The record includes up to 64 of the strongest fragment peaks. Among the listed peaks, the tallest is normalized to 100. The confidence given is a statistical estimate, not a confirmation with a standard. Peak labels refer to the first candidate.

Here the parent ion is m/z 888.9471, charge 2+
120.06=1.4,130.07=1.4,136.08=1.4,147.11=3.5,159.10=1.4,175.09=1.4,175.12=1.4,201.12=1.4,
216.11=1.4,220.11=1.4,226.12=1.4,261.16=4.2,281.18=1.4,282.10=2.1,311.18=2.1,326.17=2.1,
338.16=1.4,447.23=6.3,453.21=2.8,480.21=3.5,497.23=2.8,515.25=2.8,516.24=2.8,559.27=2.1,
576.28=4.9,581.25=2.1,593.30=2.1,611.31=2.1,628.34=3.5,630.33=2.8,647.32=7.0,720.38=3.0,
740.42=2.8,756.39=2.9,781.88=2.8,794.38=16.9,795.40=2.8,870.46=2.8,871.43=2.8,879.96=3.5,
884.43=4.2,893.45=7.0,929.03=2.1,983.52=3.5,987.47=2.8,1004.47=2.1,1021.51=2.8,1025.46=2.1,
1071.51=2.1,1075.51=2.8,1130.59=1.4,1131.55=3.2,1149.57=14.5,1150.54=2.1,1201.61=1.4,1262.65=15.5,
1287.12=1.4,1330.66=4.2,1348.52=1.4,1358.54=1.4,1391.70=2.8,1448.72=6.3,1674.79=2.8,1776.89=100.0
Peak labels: y1 +K (147.11) | y2 +N (261.16) | y3 +W (447.23) | y4 +E (576.28) | y5 +A (647.32) | y6 +F (794.38) | y7 +V (893.45) | y8 +Q (1021.51) | y9 +Q (1149.57) | y10 +L (1262.65) | y11 +E (1391.70) | y12 +G (1448.72) | y13(2+) +N (781.88) | b5 (515.25) | b6 +L (628.34) | b7 +Q (756.39) | b8 +Q (884.43) | b9 +V (983.52) | b10 +F (1130.59) | b11 +A (1201.61) | b12 +E (1330.66) | y8-NH3 (1004.47) | y9-H2O (1131.55) | b3-H2O (311.18) | b5-H2O (497.23) | b6-NH3 (611.31) | precursor (1776.89)
Putative peptide: LTNGELQQVFAEWNK
Confidence in the match: 0.99
Modifications: none | Formula: C80H121N21O25 | Precursor error: -2.6 ppm | Matched intensity: 75% | Cleavages seen: 13 of 14 | Precursor neutral mass: 1775.880 Da | Stretches of unproven order: L1-T2

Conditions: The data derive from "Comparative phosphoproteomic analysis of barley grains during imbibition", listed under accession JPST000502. Sample details: organism: Hordeum vulgare; strain: Golden Promise; material: embryo; extract: phosphopeptide enrichment (HAMMOC, titania). The digest was prepared with trypsin. Source instrument: TripleTOF 5600.